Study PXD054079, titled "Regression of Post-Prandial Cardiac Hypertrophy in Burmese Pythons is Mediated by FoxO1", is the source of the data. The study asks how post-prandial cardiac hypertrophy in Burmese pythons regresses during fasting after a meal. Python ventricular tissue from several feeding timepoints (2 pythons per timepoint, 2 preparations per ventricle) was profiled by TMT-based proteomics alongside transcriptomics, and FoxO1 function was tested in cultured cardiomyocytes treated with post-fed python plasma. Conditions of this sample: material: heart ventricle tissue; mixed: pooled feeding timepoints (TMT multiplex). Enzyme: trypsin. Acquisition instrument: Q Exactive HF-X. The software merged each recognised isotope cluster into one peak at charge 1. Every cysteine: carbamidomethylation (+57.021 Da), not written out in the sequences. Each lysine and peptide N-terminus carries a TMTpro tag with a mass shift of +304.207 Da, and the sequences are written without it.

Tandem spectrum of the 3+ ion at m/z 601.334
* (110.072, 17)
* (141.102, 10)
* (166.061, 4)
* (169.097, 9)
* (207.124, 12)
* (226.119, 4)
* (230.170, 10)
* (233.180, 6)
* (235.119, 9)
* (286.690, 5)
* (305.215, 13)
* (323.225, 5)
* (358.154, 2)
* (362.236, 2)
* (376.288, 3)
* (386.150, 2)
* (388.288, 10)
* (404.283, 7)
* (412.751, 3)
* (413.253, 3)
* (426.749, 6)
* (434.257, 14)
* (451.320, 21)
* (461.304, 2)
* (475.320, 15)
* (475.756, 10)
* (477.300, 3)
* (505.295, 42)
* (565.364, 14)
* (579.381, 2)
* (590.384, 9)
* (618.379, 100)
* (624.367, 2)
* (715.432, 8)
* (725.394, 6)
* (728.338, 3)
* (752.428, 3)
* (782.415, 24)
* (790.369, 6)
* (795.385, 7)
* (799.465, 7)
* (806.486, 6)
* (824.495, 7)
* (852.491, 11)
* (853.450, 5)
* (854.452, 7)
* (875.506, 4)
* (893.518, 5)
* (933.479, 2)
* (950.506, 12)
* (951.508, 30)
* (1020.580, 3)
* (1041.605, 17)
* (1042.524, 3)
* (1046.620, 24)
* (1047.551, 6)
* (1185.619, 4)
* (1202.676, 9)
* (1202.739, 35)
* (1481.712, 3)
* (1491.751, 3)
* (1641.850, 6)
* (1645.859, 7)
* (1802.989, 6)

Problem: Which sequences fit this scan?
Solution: EALPHPAGCNK, confident, 99%

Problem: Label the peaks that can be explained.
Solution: {"451.320": "y1", "565.364": "y2", "725.394": "y3", "782.415": "y4", "853.450": "y5", "950.506": "y6", "475.756": "y6++", "434.257": "b1", "505.295": "b2", "618.379": "b3", "715.432": "b4", "852.491": "b5", "426.749": "b5++", "1020.580": "b7", "933.479": "y6-NH3", "477.300": "a2", "590.384": "a3", "824.495": "a5", "141.102": "int. PA-CO", "169.097": "int. PA", "207.124": "int. PH-CO", "226.119": "int. PAG", "235.119": "int. PH", "386.150": "int. PAGC", "110.072": "immonium H", "305.215": "intact tag"}